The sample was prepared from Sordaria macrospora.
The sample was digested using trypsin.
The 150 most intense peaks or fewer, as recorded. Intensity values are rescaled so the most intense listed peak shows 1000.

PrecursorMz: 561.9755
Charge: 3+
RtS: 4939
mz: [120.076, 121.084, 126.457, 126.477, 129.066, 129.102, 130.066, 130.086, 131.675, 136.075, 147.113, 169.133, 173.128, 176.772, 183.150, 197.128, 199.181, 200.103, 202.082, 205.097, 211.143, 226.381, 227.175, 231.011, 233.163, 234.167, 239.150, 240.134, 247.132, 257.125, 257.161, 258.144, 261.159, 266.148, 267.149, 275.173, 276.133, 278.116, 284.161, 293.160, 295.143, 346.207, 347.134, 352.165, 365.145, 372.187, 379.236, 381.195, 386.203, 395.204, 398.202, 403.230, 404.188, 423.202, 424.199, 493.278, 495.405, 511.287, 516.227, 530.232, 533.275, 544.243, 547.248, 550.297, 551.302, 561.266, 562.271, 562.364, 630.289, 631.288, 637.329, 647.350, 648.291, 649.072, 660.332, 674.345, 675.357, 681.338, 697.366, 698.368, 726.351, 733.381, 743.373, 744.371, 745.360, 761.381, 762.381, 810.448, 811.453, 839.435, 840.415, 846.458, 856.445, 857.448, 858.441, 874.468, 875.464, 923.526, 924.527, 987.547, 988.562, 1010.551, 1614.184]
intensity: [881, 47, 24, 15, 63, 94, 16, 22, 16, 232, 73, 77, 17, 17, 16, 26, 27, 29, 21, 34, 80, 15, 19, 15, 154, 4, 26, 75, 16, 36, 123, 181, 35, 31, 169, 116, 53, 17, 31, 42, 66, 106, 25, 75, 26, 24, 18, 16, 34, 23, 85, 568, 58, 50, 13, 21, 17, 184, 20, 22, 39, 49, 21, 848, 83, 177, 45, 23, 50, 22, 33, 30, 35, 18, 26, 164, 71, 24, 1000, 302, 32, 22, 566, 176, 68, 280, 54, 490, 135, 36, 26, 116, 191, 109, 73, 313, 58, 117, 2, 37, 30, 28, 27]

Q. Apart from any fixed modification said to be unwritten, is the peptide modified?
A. No.

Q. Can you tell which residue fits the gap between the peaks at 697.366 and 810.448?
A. The two peaks differ by 113.082; this matches leucine or isoleucine (L/I), residue mass 113.084.

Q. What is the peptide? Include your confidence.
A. IPVSNYSLLFFGAQK
Est. probability: 99%
Alternative assignments: none

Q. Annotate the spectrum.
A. y(1) +K = 147.113, y(2) +Q = 275.173, y(3) +A = 346.207, y(4) +G = 403.230, y(5) +F = 550.297, y(6) +F = 697.366, y(7) +L = 810.448, y(8) +L = 923.526, b(2) +IP = 211.143, b(5) +VSN = 511.287, b(6) +Y = 674.345, b(7) +S = 761.381, b(8) +L = 874.468, b(9) +L = 987.547, y(1)-H2O = 129.102, y(1)-NH3 = 130.086, y(2)-H2O = 257.161, y(2)-NH3 = 258.144, y(4)-NH3 = 386.203, y(5)-NH3 = 533.275, b(4)-H2O = 379.236, b(5)-H2O = 493.278, b(7)-H2O = 743.373, b(8)-H2O = 856.445, a(2) = 183.150, a(7) = 733.381, internal-GA = 129.066, internal-PV-CO = 169.133, internal-PV = 197.128, internal-LL-CO = 199.181, internal-AQ = 200.103, internal-SN = 202.082, internal-FG = 205.097, internal-LL = 227.175, internal-LF-CO = 233.163, internal-GAQ = 257.125, internal-LF = 261.159, internal-PVS-H2O = 266.148, internal-FF-CO = 267.149, internal-FGA = 276.133, internal-PVS = 284.161, internal-FF = 295.143, internal-SNY-H2O = 347.134, internal-FFG = 352.165, internal-SNY = 365.145, internal-PVSN = 398.202, internal-FFGA = 423.202, internal-PVSNY = 561.266, Y immonium = 136.075, internal-LF-CO 13C = 234.167, y(5) 13C = 551.302, internal-PVSNY 13C = 562.271, y(6) 13C = 698.368, b(7)-H2O 13C = 744.371, b(7) 13C = 762.381, y(7) 13C = 811.453, b(8)-H2O 13C = 857.448, b(8) 13C = 875.464, y(8) 13C = 924.527

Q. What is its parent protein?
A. phosphoserine transaminase (SMACR_04494, A0A8S9A163), residues 235 to 249.

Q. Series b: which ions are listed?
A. b2, b5, b6, b7, b8 and b9.